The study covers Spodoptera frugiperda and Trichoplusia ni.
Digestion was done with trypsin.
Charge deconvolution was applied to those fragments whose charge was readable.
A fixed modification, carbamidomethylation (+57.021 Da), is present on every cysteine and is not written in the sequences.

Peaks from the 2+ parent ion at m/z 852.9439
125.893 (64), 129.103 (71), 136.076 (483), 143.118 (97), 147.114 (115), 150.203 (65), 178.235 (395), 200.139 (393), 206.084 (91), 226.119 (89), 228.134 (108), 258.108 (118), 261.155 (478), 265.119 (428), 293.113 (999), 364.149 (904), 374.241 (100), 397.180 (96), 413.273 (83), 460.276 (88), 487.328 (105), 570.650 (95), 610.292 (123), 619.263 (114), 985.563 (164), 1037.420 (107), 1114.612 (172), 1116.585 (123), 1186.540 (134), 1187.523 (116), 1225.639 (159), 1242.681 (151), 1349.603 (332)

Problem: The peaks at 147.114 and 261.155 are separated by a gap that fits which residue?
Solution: The interval measures 114.041 and matches asparagine (N), residue mass 114.043.

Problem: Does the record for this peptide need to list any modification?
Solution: No, nothing to report.

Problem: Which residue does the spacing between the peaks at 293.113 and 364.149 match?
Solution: Gap 71.036: alanine (A), residue mass 71.037.

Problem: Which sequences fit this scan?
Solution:
#1 YEAVQELQQELINK (confidence 0.99)

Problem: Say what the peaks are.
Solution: 129.103 -> y1-H2O; 136.076 -> imm Y; 147.114 -> y1; 200.139 -> int(VQ-CO); 228.134 -> int(VQ); 258.108 -> int(QE); 261.155 -> y2; 265.119 -> a2; 293.113 -> b2; 364.149 -> b3; 374.241 -> y3; 487.328 -> y4; 985.563 -> y8; 1114.612 -> y9; 1225.639 -> y10-NH3; 1242.681 -> y10

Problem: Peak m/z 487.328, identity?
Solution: m/z 487.328 is identified as y4, representing the last 4 residues (LINK), charge 1+.

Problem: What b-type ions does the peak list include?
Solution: b2 and b3.

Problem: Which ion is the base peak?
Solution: The signal at m/z 293.113 is annotated b2: the first 2 residues (YE), charge 1+.

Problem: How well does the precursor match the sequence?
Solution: The deviation from the calculated m/z of 852.9438 is +0.1 ppm.